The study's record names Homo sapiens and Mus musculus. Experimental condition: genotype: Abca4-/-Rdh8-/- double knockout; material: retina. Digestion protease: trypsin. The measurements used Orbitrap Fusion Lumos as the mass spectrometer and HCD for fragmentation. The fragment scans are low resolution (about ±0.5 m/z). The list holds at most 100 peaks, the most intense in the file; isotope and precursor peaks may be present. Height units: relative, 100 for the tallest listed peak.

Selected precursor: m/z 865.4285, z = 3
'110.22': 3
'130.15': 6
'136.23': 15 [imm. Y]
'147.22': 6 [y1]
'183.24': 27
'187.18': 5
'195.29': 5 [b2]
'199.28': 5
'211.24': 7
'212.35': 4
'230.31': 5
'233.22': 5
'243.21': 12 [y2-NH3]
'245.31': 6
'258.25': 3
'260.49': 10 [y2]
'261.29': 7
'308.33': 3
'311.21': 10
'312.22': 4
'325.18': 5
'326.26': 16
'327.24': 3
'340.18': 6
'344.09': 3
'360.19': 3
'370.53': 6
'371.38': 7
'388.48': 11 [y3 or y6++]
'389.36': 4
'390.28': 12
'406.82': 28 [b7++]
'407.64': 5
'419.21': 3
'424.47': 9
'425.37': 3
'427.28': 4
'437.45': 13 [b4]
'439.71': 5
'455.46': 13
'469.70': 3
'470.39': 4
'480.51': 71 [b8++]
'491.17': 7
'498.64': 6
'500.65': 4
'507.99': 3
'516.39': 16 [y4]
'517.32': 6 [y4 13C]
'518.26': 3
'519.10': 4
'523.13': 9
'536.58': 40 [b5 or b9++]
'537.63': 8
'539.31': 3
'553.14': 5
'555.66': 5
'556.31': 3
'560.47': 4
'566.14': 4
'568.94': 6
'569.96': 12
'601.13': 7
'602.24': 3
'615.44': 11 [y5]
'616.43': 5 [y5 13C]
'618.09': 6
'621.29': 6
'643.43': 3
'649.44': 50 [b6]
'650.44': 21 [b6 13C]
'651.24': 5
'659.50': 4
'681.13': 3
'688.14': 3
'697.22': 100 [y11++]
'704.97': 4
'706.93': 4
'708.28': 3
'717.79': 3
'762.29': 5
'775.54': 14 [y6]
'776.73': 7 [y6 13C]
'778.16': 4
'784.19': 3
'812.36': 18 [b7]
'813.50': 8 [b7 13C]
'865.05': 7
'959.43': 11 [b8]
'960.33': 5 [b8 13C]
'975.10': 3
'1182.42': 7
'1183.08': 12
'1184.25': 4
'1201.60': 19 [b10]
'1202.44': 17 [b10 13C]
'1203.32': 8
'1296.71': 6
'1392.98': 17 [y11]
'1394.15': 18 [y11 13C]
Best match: HGLEVIYM(ox)IEPIDEYC(cam)VQQLK isolated at M+1 (0.90); or KMTQNDNQLQPIQFQYQDNIK (0.05)
The fragments do not clearly separate these candidates.
Calculated mass: 2592.2604 Da | Explained intensity: 57% | Bond coverage: 11 of 20 | Observed mass: 2593.264 Da (M+1 peak) | Residues the ladder does not order: H1-G2, L3-E4, V5-I6, I9-E10, P11-Y15